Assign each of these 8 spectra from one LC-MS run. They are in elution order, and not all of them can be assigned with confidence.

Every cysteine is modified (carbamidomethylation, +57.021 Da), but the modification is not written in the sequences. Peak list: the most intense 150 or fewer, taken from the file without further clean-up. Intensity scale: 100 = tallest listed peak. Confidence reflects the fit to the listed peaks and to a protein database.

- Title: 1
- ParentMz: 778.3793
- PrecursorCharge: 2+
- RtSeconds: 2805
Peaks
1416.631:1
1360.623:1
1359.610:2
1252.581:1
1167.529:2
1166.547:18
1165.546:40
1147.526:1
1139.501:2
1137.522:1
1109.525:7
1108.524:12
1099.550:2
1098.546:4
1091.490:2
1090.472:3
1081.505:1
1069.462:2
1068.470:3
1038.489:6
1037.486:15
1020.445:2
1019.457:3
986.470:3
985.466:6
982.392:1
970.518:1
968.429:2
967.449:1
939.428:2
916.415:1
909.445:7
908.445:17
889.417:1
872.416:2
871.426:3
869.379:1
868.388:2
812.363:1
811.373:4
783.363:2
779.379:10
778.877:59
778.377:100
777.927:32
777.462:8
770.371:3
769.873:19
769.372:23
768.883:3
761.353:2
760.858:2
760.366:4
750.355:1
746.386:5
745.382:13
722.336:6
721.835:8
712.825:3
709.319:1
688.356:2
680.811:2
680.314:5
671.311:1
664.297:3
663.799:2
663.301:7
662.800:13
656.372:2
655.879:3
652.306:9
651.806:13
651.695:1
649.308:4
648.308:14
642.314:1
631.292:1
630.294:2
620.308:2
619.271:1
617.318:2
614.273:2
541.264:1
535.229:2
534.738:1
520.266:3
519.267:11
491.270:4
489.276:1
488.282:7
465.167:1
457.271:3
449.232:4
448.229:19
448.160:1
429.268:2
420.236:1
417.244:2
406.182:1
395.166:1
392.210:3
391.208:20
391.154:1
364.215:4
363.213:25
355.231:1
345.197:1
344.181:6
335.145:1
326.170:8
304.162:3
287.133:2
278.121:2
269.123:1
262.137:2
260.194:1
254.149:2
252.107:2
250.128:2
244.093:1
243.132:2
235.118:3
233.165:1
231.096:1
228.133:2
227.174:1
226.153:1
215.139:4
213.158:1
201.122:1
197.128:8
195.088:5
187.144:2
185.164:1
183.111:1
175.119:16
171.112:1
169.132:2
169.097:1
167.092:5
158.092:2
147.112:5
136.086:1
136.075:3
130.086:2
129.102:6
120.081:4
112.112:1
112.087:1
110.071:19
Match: [Delta:H(2)C(2)]-IGGHGAEYGAEALER (prob. 0.55) / other (prob. 0.45)
Labelled peaks: 778.377 -> prec^2, 778.877 -> prec^2 M+1, 1165.546 -> y11, 363.213 -> a4, 769.372 -> prec-H2O^2, 391.208 -> b4, 769.873 -> prec-H2O^2 M+1, 110.071 -> immonium H, 448.229 -> b5, 1166.547 -> y11 M+1, 908.445 -> y8, 175.119 -> y1, 1037.486 -> y9, 648.308 -> b7, 745.382 -> y7, 651.806 -> y12^2, 1108.524 -> y10, 519.267 -> b6, 779.379 -> prec^2 M+2, 652.306 -> y12^2 M+1, 197.128 -> b2, 488.282 -> y4, 909.445 -> y8 M+1, 1109.525 -> y10 M+1, 1038.489 -> y9 M+1, 167.092 -> internal-GH-CO, 680.314 -> y13^2, 195.088 -> internal-GH, 746.386 -> y7 M+1, 215.139 -> internal-LE-CO, 364.215 -> a4 M+1, 811.373 -> b8, 449.232 -> b5 M+1, 649.308 -> b7 M+1, 491.270 -> a6, 136.075 -> immonium Y, 392.210 -> b4 M+1, 770.371 -> prec-H2O^2 M+2, 520.266 -> b6 M+1, 1068.470 -> b11, 304.162 -> y2, 688.356 -> y6, 169.132 -> a2, 617.318 -> y5, 254.149 -> b3, 680.811 -> y13^2 M+1, 1139.501 -> b12, 630.294 -> b7-H2O, 243.132 -> internal-LE, 1091.490 -> y10-NH3, 417.244 -> y3, 868.388 -> b9, 939.428 -> b10, 158.092 -> y1-NH3, 252.107 -> internal-GGH, 287.133 -> y2-NH3, 671.311 -> y13-H2O^2, 420.236 -> a5, 631.292 -> b7-H2O M+1, 1147.526 -> y11-H2O, 112.112 -> a1, 395.166 -> internal-HGAE, 1252.581 -> b13, 534.738 -> b11^2, 1416.631 -> y14, 226.153 -> a3, 112.087 -> immonium R-NH3

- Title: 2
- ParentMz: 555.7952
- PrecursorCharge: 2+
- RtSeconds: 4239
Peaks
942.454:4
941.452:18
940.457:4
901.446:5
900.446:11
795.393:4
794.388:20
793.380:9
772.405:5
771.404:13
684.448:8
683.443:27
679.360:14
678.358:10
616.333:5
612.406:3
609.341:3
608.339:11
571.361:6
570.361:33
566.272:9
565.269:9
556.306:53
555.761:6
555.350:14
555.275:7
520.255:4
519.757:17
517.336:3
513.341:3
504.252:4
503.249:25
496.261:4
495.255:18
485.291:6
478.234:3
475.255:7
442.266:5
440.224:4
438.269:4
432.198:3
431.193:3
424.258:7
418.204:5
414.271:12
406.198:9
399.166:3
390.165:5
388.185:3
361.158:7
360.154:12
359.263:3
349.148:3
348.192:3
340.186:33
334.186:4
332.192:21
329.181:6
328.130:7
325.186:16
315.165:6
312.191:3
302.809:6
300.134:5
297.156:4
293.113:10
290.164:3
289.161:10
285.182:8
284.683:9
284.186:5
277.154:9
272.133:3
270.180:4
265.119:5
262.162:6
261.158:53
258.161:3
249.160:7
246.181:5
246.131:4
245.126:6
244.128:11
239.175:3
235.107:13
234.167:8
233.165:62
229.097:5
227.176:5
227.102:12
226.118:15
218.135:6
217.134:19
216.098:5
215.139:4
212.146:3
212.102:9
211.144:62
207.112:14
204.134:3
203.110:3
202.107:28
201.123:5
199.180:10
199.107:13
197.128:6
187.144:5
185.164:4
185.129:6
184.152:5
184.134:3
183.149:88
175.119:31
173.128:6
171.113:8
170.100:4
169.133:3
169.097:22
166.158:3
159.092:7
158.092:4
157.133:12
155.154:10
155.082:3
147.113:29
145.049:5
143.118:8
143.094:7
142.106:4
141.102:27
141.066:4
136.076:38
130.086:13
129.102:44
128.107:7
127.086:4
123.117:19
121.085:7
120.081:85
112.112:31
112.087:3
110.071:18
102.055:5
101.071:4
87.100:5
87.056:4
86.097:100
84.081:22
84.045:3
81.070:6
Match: [Delta:H(2)C(2)]-LAEYLYANK (prob. 0.90)
Calculated mass: 1109.5757 Da | Backbone bonds with an ion: 7 of 8 | Species: Mus musculus
Labelled peaks: 86.097 -> immonium L/I, 183.149 -> a2, 211.144 -> b2, 261.158 -> y2, 129.102 -> y1-H2O, 136.076 -> immonium Y, 340.186 -> b3, 112.112 -> a1, 147.113 -> y1, 503.249 -> b4, 84.081 -> immonium K-NH3, 332.192 -> y3, 495.255 -> y4, 130.086 -> y1-NH3, 771.404 -> y6, 244.128 -> y2-NH3, 900.446 -> y7, 608.339 -> y5, 406.198 -> internal-EYL, 475.255 -> a4, 315.165 -> y3-NH3, 262.162 -> y2 M+1, 616.333 -> b5, 102.055 -> immonium E, 87.100 -> immonium L/I M+1, 901.446 -> y7 M+1, 772.405 -> y6 M+1, 184.152 -> a2 M+1, 504.252 -> b4 M+1, 87.056 -> immonium N, 496.261 -> y4 M+1, 84.045 -> immonium E-H2O, 609.341 -> y5 M+1, 348.192 -> internal-LYA, 478.234 -> y4-NH3, 388.185 -> internal-EYL-H2O, 349.148 -> internal-YAN, 312.191 -> a3, 212.146 -> b2 M+1

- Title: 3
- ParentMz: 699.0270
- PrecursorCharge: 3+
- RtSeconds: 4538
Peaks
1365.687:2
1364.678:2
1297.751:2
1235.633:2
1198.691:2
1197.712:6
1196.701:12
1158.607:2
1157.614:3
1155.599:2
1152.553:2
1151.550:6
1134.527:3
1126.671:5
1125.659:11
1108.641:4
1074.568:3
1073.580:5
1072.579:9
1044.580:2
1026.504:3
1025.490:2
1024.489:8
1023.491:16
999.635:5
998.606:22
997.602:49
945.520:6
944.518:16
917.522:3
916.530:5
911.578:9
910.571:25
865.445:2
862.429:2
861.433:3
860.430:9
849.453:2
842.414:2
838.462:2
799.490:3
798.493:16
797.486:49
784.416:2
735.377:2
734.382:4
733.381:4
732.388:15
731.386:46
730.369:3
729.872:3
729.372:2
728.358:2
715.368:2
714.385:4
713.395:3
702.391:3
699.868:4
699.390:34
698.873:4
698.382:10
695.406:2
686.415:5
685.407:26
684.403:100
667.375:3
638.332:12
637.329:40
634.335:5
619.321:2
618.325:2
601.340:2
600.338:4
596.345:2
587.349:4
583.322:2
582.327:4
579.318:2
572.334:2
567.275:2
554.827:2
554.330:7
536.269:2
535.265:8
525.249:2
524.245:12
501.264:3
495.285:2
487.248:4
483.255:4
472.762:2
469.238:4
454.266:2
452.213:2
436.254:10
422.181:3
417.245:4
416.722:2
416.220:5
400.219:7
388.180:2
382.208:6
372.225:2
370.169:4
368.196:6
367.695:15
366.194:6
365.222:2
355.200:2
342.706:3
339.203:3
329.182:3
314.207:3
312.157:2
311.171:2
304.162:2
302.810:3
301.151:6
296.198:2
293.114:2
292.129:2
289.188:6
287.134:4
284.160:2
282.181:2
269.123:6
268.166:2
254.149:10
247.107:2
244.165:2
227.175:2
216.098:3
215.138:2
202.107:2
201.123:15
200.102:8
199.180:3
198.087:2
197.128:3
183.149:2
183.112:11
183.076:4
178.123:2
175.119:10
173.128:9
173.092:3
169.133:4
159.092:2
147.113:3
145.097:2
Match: [Delta:H(2)C(2)]-ERPDLPPIQYEPVLCSR (prob. 0.35) / other (prob. 0.65)
Labelled peaks: 731.386 -> y6, 637.329 -> b5, 1023.491 -> y8, 944.518 -> b8, 732.388 -> y6 M+1, 367.695 -> b6^2, 638.332 -> b5 M+1, 524.245 -> b4, 175.119 -> y1, 436.254 -> internal-PPIQ, 860.430 -> y7, 1072.579 -> b9, 1024.489 -> y8 M+1, 535.265 -> y4, 1151.550 -> y9, 945.520 -> b8 M+1, 366.194 -> y6^2, 368.196 -> b6^2 M+1, 416.220 -> b7^2, 916.530 -> a8, 634.335 -> y5, 1073.580 -> b9 M+1, 861.433 -> y7 M+1, 729.872 -> y12^2, 422.181 -> y3, 1134.527 -> y9-NH3, 339.203 -> internal-PIQ, 730.369 -> y12^2 M+1, 619.321 -> b5-H2O, 728.358 -> internal-PPIQYE, 1152.553 -> y9 M+1, 1025.490 -> y8 M+2, 525.249 -> b4 M+1, 416.722 -> b7^2 M+1, 618.325 -> b10^2, 567.275 -> y9-H2O^2, 1365.687 -> b11 M+1, 536.269 -> y4 M+1, 1044.580 -> a9, 1364.678 -> b11, 1235.633 -> b10, 862.429 -> y7 M+2, 842.414 -> y7-H2O, 472.762 -> b8^2

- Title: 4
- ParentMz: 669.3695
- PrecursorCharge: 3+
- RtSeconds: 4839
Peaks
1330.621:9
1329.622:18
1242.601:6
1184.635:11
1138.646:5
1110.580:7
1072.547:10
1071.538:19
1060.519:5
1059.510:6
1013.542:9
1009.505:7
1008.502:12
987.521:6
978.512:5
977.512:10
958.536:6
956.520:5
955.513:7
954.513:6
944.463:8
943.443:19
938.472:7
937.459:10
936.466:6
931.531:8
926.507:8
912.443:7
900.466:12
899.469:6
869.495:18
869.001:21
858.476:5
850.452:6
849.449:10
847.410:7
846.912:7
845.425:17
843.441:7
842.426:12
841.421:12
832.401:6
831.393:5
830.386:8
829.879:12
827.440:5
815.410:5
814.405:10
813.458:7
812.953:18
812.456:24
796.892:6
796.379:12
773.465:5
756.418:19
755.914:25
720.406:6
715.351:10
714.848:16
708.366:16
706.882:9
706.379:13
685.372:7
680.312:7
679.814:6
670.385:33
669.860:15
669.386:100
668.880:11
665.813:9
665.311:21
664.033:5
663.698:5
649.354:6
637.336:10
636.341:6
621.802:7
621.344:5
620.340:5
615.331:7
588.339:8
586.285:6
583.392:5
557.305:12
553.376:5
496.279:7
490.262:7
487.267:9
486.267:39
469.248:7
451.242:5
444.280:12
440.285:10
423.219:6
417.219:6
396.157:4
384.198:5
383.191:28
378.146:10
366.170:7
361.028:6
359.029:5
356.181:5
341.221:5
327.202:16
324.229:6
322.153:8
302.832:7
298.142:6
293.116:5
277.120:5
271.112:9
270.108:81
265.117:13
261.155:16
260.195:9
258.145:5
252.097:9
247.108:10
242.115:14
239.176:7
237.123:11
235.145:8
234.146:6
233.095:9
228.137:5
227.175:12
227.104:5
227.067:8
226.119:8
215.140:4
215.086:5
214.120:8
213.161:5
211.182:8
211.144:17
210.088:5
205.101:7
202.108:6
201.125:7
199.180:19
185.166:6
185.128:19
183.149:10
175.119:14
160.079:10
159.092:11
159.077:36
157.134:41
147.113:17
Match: [Delta:H(2)C(2)]-DQLIVNLLKEEQAPQNK (prob. 0.85) / other (prob. 0.15)
Calculated mass: 2005.0844 Da | Backbone bonds with an ion: 14 of 16 | Species: Mus musculus
Labelled peaks: 270.108 -> b2, 486.267 -> y4, 383.191 -> b3, 755.914 -> y13^2, 812.456 -> y14^2, 869.001 -> y15^2, 756.418 -> y13^2 M+1, 1071.538 -> y9, 943.443 -> y8, 812.953 -> y14^2 M+1, 147.113 -> y1, 261.155 -> y2, 327.202 -> internal-IVN, 242.115 -> a2, 706.379 -> y12^2, 557.305 -> y5, 1184.635 -> y10, 1072.547 -> y9 M+1, 814.405 -> y7, 440.285 -> internal-LIVN, 706.882 -> y12^2 M+1, 487.267 -> y4 M+1, 252.097 -> b2-H2O, 271.112 -> b2 M+1, 588.339 -> b10-NH3^2, 496.279 -> b4, 366.170 -> b3-NH3, 685.372 -> y6, 813.458 -> y14^2 M+2, 649.354 -> y11^2, 384.198 -> b3 M+1, 663.698 -> prec-NH3^3, 815.410 -> y7 M+1, 664.033 -> prec-NH3^3 M+1

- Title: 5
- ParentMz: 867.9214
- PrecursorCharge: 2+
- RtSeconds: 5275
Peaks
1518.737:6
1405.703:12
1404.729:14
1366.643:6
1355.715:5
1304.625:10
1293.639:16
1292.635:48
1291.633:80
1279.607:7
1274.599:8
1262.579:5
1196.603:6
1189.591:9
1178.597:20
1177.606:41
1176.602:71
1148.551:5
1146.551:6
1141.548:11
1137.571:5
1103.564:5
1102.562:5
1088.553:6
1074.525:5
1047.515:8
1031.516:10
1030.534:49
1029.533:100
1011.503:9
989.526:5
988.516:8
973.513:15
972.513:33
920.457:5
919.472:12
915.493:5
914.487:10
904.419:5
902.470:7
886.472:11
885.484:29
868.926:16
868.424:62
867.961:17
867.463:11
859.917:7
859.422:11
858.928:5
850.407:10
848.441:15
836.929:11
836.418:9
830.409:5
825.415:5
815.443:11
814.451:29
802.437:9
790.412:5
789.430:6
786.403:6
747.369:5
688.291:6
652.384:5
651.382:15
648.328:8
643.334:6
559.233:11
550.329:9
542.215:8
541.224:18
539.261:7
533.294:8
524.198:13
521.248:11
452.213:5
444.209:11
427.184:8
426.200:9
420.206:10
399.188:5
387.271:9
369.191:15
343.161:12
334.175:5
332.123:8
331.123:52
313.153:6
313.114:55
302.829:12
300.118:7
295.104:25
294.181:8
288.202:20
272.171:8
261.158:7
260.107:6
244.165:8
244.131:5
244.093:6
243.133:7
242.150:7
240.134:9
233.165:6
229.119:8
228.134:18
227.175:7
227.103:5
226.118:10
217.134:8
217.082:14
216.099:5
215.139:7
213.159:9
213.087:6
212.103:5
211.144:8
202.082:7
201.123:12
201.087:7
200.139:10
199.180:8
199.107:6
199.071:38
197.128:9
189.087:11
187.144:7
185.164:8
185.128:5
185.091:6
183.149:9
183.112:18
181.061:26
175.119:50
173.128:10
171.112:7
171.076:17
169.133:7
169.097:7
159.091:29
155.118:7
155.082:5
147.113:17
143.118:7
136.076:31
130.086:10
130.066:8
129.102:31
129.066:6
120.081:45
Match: [Acetyl]-SSNLDFGSAYTYVIR (prob. 0.70) / other (prob. 0.30)
Labelled peaks: 1029.533 -> y9, 1291.633 -> y11, 1176.602 -> y10, 313.114 -> b3-H2O, 331.123 -> b3, 175.119 -> y1, 1030.534 -> y9 M+1, 1292.635 -> y11 M+1, 120.081 -> immonium F, 1177.606 -> y10 M+1, 199.071 -> b2-H2O, 972.513 -> y8, 136.076 -> immonium Y, 885.484 -> y7, 814.451 -> y6, 288.202 -> y2, 228.134 -> internal-NL, 541.224 -> b5-H2O, 1293.639 -> y11 M+2, 651.382 -> y5, 973.513 -> y8 M+1, 217.082 -> b2, 1404.729 -> y12, 343.161 -> internal-NLD, 201.123 -> internal-LD-CO, 444.209 -> b4, 189.087 -> a2, 559.233 -> b5, 200.139 -> internal-NL-CO, 426.200 -> b4-H2O, 213.159 -> internal-VI, 387.271 -> y3, 550.329 -> y4, 185.164 -> internal-VI-CO, 542.215 -> b5-NH3, 332.123 -> b3 M+1, 229.119 -> internal-LD, 427.184 -> b4-NH3, 1274.599 -> y11-NH3, 202.082 -> internal-SN, 688.291 -> b6-H2O, 1518.737 -> y13, 216.099 -> internal-GSA, 858.928 -> prec-H2O^2, 652.384 -> y5 M+1

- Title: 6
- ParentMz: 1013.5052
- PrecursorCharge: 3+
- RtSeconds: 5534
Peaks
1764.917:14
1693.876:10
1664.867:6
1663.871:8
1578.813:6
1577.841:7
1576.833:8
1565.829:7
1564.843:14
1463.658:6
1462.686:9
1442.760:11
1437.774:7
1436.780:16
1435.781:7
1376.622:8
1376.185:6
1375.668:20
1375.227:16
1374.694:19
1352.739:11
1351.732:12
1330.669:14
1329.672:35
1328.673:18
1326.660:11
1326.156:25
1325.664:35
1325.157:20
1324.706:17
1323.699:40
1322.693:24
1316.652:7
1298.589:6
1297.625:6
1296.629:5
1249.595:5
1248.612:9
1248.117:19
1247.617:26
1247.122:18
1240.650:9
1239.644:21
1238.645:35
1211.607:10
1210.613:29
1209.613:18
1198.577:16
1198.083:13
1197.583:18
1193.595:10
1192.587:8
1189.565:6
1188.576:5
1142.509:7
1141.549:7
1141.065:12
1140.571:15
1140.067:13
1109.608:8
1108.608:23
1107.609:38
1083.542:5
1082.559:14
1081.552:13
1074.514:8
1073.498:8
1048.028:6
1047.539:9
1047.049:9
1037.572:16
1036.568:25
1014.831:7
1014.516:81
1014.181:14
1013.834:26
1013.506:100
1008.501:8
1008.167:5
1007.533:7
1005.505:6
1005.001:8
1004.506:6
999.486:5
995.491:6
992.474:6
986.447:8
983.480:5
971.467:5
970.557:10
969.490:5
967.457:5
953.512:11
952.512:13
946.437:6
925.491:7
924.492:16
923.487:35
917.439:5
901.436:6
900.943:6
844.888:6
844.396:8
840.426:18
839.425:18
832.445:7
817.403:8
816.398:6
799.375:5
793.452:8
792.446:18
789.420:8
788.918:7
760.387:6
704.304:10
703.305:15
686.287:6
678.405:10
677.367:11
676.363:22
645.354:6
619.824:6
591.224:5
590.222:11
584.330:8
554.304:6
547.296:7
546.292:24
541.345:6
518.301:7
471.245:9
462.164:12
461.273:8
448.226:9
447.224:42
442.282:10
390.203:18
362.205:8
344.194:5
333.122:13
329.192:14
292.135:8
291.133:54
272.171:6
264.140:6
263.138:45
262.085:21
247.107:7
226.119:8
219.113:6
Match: [Delta:H(2)C(2)]-TYVGVVDGEKEGDSPQLMAIMNHVLGPR (prob. 0.85) / other (prob. 0.15)
Calculated mass: 3037.5001 Da | Backbone bonds with an ion: 21 of 27 | Species: Mus musculus
Labelled peaks: 1013.506 -> prec^3, 291.133 -> b2, 263.138 -> a2, 447.224 -> b4, 1107.609 -> y10, 1325.664 -> y25^2 M+1, 1238.645 -> y11, 923.487 -> y8, 1247.617 -> y23^2 M+1, 1013.834 -> prec^3 M+1, 1036.568 -> y9, 1326.156 -> y25^2 M+2, 546.292 -> b5, 1108.608 -> y10 M+1, 676.363 -> y12^2, 1239.644 -> y11 M+1, 1325.157 -> y25^2, 1375.668 -> b26-NH3^2, 1248.117 -> y23^2 M+2, 1374.694 -> y26^2, 1247.122 -> y23^2, 792.446 -> y7, 1197.583 -> y22^2, 390.203 -> b3, 924.492 -> y8 M+1, 1198.577 -> y22^2 M+2, 1037.572 -> y9 M+1, 1140.571 -> y21^2 M+1, 329.192 -> y3, 1140.067 -> y21^2, 1198.083 -> y22^2 M+1, 1141.065 -> y21^2 M+2, 1351.732 -> y12, 1326.660 -> y25^2 M+3, 1352.739 -> y12 M+1, 442.282 -> y4, 678.405 -> y6, 1248.612 -> y23^2 M+3, 1462.686 -> b14, 448.226 -> b4 M+1, 1240.650 -> y11 M+2, 1047.049 -> y19^2, 793.452 -> y7 M+1, 1109.608 -> y10 M+2, 362.205 -> a3, 1663.871 -> y15, 789.420 -> y14^2 M+1, 844.396 -> b16^2, 292.135 -> b2 M+1, 1576.833 -> y14, 226.119 -> internal-PQ, 817.403 -> b8, 832.445 -> y15^2, 788.918 -> y14^2, 547.296 -> b5 M+1, 1316.652 -> y25-NH3^2, 925.491 -> y8 M+2, 1577.841 -> y14 M+1, 1664.867 -> y15 M+1, 264.140 -> a2 M+1, 900.943 -> b17^2, 619.824 -> y11^2, 541.345 -> y5, 946.437 -> b9, 760.387 -> b7, 272.171 -> y2, 645.354 -> b6, 554.304 -> y10^2, 1249.595 -> b23^2, 1188.576 -> y22-H2O^2, 1296.629 -> y24^2

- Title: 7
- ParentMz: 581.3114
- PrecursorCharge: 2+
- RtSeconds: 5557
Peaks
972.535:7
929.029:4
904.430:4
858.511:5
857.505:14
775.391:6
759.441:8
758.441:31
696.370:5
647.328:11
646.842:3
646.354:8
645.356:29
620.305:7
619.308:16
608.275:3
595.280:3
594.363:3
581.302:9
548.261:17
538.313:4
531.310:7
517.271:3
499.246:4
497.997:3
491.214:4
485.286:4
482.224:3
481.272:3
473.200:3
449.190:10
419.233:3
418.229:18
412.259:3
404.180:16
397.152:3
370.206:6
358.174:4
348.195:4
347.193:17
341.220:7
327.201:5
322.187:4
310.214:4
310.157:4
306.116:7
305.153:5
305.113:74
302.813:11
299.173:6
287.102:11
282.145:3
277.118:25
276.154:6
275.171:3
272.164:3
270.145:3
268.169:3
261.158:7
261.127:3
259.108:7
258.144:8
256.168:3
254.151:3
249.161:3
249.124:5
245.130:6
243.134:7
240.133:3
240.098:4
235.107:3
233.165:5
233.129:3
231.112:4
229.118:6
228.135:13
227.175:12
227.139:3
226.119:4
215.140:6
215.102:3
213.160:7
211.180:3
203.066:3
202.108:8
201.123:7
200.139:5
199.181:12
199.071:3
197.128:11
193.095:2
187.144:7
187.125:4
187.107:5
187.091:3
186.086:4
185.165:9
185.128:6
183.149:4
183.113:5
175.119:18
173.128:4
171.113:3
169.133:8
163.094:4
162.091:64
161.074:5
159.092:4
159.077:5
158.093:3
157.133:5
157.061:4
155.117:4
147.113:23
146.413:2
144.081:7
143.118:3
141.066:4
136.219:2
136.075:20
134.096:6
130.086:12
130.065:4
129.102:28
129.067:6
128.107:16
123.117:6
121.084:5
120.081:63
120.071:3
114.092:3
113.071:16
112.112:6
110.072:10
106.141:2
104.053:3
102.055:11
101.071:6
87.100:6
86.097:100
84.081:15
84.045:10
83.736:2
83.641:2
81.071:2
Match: [Acetyl]-FDVINLAAEK (prob. 0.85) / other (prob. 0.15)
Calculated mass: 1160.6077 Da | Backbone bonds with an ion: 9 of 9
Labelled peaks: 86.097 -> immonium L/I, 305.113 -> b2, 162.091 -> a1, 120.081 -> immonium F, 758.441 -> y7, 645.356 -> y6, 129.102 -> y1-H2O, 277.118 -> a2, 147.113 -> y1, 418.229 -> y4, 347.193 -> y3, 404.180 -> b3, 84.081 -> immonium K-NH3, 857.505 -> y8, 228.135 -> internal-IN, 130.086 -> y1-NH3, 287.102 -> b2-H2O, 102.055 -> immonium E, 84.045 -> immonium E-H2O, 185.165 -> internal-VI-CO, 759.441 -> y7 M+1, 258.144 -> y2-H2O, 646.354 -> y6 M+1, 213.160 -> internal-VI, 306.116 -> b2 M+1, 972.535 -> y9, 341.220 -> internal-INL, 531.310 -> y5, 299.173 -> internal-NLA, 185.128 -> internal-LA, 370.206 -> internal-NLAA, 276.154 -> y2, 87.100 -> immonium L/I M+1, 200.139 -> internal-IN-CO, 327.201 -> internal-VIN, 121.084 -> immonium F M+1, 187.107 -> internal-DV-CO, 858.511 -> y8 M+1, 157.133 -> internal-LA-CO, 163.094 -> a1 M+1, 348.195 -> y3 M+1, 215.102 -> internal-DV, 517.271 -> b4, 419.233 -> y4 M+1

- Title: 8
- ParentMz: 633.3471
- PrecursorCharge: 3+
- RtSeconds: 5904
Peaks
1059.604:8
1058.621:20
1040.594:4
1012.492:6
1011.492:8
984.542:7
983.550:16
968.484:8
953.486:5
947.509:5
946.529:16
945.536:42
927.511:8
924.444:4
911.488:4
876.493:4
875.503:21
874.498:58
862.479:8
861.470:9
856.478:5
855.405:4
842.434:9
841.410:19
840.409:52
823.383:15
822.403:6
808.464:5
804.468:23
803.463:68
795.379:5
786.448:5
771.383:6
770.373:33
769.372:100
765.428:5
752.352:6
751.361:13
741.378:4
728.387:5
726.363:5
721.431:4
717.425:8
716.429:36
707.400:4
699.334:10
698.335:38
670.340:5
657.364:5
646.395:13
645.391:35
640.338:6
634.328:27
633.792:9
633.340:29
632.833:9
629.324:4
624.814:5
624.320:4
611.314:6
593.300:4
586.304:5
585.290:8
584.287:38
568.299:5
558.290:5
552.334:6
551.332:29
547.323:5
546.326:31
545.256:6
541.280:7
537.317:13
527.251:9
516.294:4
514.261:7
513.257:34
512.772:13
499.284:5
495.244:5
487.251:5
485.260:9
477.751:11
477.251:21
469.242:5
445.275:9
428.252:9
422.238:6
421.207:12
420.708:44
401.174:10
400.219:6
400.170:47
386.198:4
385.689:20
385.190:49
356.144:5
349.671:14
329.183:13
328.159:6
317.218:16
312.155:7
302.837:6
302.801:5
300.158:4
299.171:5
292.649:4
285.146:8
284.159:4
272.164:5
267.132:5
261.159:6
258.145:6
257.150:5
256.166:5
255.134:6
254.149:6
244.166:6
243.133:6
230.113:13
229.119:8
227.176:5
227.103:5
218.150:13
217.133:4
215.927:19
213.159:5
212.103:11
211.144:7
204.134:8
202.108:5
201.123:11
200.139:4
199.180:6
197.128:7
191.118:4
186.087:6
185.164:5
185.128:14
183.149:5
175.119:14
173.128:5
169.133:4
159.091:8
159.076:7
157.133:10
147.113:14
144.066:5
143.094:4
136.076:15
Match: [Acetyl]-LEDIANAALAASAVTQVAK (prob. 0.45) / other (prob. 0.55)
Labelled peaks: 769.372 -> b7, 803.463 -> y8, 874.498 -> y9, 840.409 -> b8, 400.170 -> b3, 945.536 -> y10, 698.335 -> b6, 584.287 -> b5, 716.429 -> y7, 645.391 -> y6, 513.257 -> b4, 770.373 -> b7 M+1, 546.326 -> y5, 804.468 -> y8 M+1, 875.503 -> y9 M+1, 1058.621 -> y11, 841.410 -> b8 M+1, 317.218 -> y3, 823.383 -> b8-NH3, 147.113 -> y1, 185.128 -> internal-IA, 218.150 -> y2, 329.183 -> internal-VTQ, 751.361 -> b7-H2O, 646.395 -> y6 M+1, 230.113 -> internal-TQ, 212.103 -> internal-TQ-H2O, 201.123 -> y2-NH3, 401.174 -> b3 M+1, 157.133 -> internal-IA-CO, 699.334 -> b6 M+1, 485.260 -> a4, 445.275 -> y4, 428.252 -> y4-NH3, 585.290 -> b5 M+1, 285.146 -> b2, 229.119 -> internal-DI, 514.261 -> b4 M+1, 159.076 -> internal-AS, 186.087 -> internal-AN, 822.403 -> b8-H2O, 328.159 -> internal-ANAA, 752.352 -> b7-NH3, 400.219 -> internal-AVTQ, 258.145 -> internal-SAV, 953.486 -> b9, 495.244 -> b4-H2O, 299.171 -> internal-IAN, 257.150 -> a2, 267.132 -> b2-H2O, 256.166 -> internal-AAL, 670.340 -> a6, 300.158 -> internal-DIA, 200.139 -> y2-H2O, 741.378 -> a7

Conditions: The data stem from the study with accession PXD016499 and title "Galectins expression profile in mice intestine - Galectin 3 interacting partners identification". The sample was taken from Mus musculus. The sample: strain: C57BL/6; material: jejunum enterocytes. Cleavage enzyme: trypsin. The fragments were produced by HCD.